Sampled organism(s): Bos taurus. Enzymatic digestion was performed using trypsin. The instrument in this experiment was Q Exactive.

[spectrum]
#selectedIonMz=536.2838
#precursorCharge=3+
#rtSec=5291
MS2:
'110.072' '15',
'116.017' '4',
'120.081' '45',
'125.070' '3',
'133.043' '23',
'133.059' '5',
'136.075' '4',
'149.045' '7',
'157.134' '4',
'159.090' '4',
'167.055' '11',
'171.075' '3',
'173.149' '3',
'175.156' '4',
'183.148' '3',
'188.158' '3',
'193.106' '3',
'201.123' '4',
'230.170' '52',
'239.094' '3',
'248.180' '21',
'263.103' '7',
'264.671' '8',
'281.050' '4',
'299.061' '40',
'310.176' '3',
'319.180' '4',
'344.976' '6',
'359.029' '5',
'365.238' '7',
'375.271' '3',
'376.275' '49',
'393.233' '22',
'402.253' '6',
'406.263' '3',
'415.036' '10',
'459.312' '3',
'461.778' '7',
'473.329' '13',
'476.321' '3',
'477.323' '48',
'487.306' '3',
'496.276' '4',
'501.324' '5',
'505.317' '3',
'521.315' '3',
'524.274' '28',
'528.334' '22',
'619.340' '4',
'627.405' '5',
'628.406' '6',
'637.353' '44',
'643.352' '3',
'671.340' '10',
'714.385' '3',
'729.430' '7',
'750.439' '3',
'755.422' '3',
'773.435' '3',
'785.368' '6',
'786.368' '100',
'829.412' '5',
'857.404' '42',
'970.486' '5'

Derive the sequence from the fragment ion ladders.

The precursor at m/z 536.2838, charge 3+, has a neutral mass of 1605.830 Da.

Beginning at water plus a proton (19.018), read the y ions from the C-terminus:
y1 376.275: +357.257 = K(+229.16)
y2 477.323: +101.048 = T
y3 637.353: +160.030 = C(+57.02)
y4 750.439: +113.086 = L/I
Beyond the last y ion, up to the whole peptide (MH+): 856.40 = a gap that this step does not resolve

b series from the N-terminal end, starting value H+ (1.007):
b1 393.233: +392.226 = Y with the terminal +229.16
b2 524.274: +131.041 = M
b3 671.340: +147.066 = F
b4 786.368: +115.028 = D
b5 857.404: +71.036 = A
b6 970.486: +113.082 = L/I
Mass difference, last b ion to MH+ minus H2O: 618.34 = a gap that this step does not resolve

The peptide in the match is (+229.16)-YMFDALC(+57.02)TK(+229.16), at 1605.830 Da by calculation. Caveat: nothing in these steps tells L from I.

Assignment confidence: secure, 99%
Interpreted peaks: Imm-F (120.081), Imm-C(cam) (133.043), Imm-Y (136.075), whole tag (230.170), FD internal (263.103), y3-H2O(2+) (310.176), y3(2+) (319.180), a1 (365.238), y1 (376.275), b1 (393.233), y2-H2O (459.312), y2 (477.323), a2 (496.276), b2 (524.274), y3-H2O (619.340), y3 (637.353), a3 (643.352), b3 (671.340), y4 (750.439), b4 (786.368), a5 (829.412), b5 (857.404), b6 (970.486)